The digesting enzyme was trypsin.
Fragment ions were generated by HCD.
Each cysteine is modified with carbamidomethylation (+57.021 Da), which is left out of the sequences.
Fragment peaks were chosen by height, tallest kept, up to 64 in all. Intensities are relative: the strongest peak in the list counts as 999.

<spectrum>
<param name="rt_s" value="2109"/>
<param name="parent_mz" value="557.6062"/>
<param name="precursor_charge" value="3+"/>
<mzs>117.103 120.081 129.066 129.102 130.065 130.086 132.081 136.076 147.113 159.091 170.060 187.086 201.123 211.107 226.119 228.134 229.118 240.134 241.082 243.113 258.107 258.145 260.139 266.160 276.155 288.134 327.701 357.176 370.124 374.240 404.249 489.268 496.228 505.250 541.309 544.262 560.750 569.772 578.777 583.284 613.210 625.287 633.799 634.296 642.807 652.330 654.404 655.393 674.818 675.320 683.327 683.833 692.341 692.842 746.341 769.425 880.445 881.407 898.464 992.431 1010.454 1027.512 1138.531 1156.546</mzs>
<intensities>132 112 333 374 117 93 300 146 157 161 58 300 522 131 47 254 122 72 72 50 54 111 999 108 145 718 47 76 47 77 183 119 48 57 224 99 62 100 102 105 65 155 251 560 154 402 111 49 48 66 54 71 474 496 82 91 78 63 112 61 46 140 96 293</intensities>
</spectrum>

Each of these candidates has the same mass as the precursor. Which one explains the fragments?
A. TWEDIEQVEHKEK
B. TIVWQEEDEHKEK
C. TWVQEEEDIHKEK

C, TWVQEEEDIHKEK. b and y ions matched: 7 for A, 4 for B and 13 for C.

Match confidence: 0.99
Marked peaks: y1 at 147.11, y2 at 276.16, y3 at 404.25, y4 at 541.31, y5²⁺ at 327.70, y6 at 769.43, y7 at 898.46, y8 at 1027.51, y9 at 1156.55, y9²⁺ at 578.78, y10²⁺ at 642.81, y11²⁺ at 692.34, b2 at 288.13, y1-H2O at 129.10, y1-NH3 at 130.09, y2-H2O at 258.15, y7-H2O at 880.45, y8-H2O²⁺ at 505.25, y9-H2O at 1138.53, y9-H2O²⁺ at 569.77, y10-H2O²⁺ at 633.80, y10-NH3²⁺ at 634.30, y11-NH3²⁺ at 683.83, a2 at 260.14, int DI-CO at 201.12, int VQ at 228.13, int DI at 229.12, int QE at 258.11, int HK at 266.16, int VQE at 357.18, imm W at 159.09, y11²⁺ M+1 at 692.84